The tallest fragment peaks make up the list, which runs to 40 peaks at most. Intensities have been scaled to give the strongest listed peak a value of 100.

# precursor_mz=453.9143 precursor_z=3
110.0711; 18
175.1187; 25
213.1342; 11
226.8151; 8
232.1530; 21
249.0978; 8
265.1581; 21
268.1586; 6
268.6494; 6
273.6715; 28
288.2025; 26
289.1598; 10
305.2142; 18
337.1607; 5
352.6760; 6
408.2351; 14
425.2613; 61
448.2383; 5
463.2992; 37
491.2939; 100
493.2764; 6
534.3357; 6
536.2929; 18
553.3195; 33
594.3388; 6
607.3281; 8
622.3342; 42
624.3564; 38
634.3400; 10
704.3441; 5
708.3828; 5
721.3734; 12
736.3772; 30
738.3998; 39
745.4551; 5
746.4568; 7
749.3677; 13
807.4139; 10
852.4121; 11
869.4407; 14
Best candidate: [TMTpro]-WMNAQHLR
Certainty: very strong, 99%
Lower-ranked matches: none
Modified residues: a TMTpro tag on the N-terminus
Formula: C54[13C]7H95N17[15N]2O14S
Calculated mass: 1358.7202 Da
Mass error: +0.6 ppm
Explained intensity: 79%
Taxon: Bdellovibrio bacteriovorus
Fragment matches: 175.1187 (y1) | 288.2025 (y2) | 425.2613 (y3) | 213.1342 (y3^2) | 553.3195 (y4) | 624.3564 (y5) | 738.3998 (y6) | 869.4407 (y7) | 491.2939 (b1) | 622.3342 (b2) | 736.3772 (b3) | 807.4139 (b4) | 408.2351 (y3-NH3) | 536.2929 (y4-NH3) | 268.6494 (y4-NH3^2) | 607.3281 (y5-NH3) | 721.3734 (y6-NH3) | 852.4121 (y7-NH3) | 463.2992 (a1) | 594.3388 (a2) | 708.3828 (a3) | 448.2383 (prec-NH3^3) | 337.1607 (AQH internal) | 110.0711 (imm(H)) | 305.2142 (cleaved tag)

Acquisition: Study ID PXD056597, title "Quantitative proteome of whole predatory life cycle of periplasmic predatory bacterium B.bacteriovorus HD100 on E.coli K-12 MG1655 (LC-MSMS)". Material from Bdellovibrio bacteriovorus HD100 was analysed. The protease used was trypsin. These spectra were measured on Orbitrap Fusion Lumos.